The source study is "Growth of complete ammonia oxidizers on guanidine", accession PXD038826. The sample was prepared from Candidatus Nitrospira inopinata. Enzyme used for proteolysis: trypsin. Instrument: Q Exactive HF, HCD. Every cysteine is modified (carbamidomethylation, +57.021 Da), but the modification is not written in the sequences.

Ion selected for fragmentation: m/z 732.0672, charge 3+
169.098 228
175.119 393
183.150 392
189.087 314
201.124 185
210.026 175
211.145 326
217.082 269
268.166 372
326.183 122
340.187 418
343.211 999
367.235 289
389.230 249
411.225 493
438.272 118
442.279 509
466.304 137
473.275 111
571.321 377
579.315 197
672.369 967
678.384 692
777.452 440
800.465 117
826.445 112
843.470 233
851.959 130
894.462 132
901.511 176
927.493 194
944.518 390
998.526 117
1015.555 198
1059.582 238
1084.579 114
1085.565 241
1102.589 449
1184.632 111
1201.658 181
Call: SEPLEAPAVVVSATK[Carbamyl]TEVPAR
Estimated confidence: 0.90
Modified residues: carbamylation on K15
Formula: C95H160N26O33
Mass error: +7.1 ppm
Intensity explained: 78%
Cleavages seen: 12 of 20
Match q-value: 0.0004
From protein: Putative Vitamin B12 transporter BtuB (NITINOP_2550, A0A0S4L0I7)
Taxon: Candidatus Nitrospira
Stretches of unproven order: S1-E2, P3-V9, P19-A20
Peak assignments:
m/z 343.211: y3
m/z 672.369: y6
m/z 442.279: y4
m/z 411.225: int PLEA
m/z 1102.589: y10
m/z 340.187: int EPL
m/z 175.119: y1
m/z 183.150: int PL-CO
m/z 944.518: y8
m/z 571.321: y5
m/z 268.166: int PAV
m/z 211.145: int PL
m/z 189.087: a2
m/z 367.235: int PAVV
m/z 217.082: b2
m/z 1085.565: y10-NH3
m/z 843.470: y7
m/z 169.098: int AP
m/z 1015.555: y9
m/z 579.315: int PLEAPA
m/z 927.493: y8-NH3
m/z 1201.658: y11
m/z 466.304: int PAVVV
m/z 894.462: b9
m/z 326.183: y3-NH3
m/z 998.526: y9-NH3
m/z 1084.579: y10-H2O
m/z 826.445: y7-NH3
m/z 1184.632: y11-NH3